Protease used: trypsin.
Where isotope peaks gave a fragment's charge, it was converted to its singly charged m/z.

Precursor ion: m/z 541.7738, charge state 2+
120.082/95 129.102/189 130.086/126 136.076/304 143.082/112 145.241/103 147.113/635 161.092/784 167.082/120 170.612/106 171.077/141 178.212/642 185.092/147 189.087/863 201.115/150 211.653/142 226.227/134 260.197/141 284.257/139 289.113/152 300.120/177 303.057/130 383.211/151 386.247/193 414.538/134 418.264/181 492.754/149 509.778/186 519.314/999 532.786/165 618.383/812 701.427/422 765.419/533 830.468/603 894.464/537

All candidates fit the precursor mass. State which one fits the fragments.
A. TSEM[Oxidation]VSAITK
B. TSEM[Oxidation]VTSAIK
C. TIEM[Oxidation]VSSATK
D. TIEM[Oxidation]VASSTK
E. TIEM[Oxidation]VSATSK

Choice B (TSEM[Oxidation]VTSAIK). Matching the b and y ions to the spectrum gives 7 for A, 9 for B, 1 for C, 1 for D and 1 for E.

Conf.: secure
Annotated peaks: y1 at 147.113, y2 at 260.197, y4 at 418.264, y5 at 519.314, y6 at 618.383, y7 at 765.419, y7++ at 383.211, y8 at 894.464, b2 at 189.087, y1-H2O at 129.102, y1-NH3 at 130.086, y8-CH4SO at 830.468, b2-H2O at 171.077, b3-H2O at 300.120, a2 at 161.092, prec-CH4SO++ at 509.778